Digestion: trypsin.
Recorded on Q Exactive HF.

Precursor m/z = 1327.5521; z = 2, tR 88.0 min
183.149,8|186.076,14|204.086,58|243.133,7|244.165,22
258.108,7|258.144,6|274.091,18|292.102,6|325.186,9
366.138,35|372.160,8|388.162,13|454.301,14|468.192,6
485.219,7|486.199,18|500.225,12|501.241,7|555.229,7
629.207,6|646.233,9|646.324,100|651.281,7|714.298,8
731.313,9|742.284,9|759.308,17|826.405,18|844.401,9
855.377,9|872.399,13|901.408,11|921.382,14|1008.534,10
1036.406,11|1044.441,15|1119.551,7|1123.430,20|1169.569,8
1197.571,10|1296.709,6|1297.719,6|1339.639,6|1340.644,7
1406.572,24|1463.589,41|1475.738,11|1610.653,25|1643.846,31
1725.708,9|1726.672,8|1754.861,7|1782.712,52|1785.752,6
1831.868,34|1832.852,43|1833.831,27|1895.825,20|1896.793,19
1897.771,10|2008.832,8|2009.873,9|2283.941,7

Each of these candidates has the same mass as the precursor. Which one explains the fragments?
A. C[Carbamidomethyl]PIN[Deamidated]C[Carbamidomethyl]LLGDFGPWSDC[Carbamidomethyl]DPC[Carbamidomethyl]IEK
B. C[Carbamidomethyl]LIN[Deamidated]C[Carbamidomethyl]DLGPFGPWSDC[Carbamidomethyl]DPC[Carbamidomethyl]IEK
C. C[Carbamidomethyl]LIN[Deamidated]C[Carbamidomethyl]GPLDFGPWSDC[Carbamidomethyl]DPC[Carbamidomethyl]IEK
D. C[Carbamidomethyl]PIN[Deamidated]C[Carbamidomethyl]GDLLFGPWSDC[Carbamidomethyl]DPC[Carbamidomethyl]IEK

C[Carbamidomethyl]PIN[Deamidated]C[Carbamidomethyl]LLGDFGPWSDC[Carbamidomethyl]DPC[Carbamidomethyl]IEK, choice A. Matched fragment ions of the b and y series: 16 for A, 8 for B, 9 for C and 11 for D.

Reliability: 90%
Annotation: 646.324 [y(5)] | 1782.712 [y(15)] | 1463.589 [y(12)] | 1610.653 [y(13)] | 1406.572 [y(11)] | 1123.430 [y(9)] | 1895.825 [y(16)] | 486.199 [b(4)] | 759.308 [b(6)] | 1044.441 [b(9)] | 921.382 [y(7)] | 872.399 [b(7)] | 1036.406 [y(8)] | 742.284 [b(6)-NH3] | 844.401 [a(7)] | 1725.708 [y(14)] | 855.377 [b(7)-NH3] | 646.233 [b(5)] | 243.133 [internal IE] | 2283.941 [y(19)] | 629.207 [b(5)-NH3] | 258.144 [y(2)-H2O] | 468.192 [b(4)-H2O]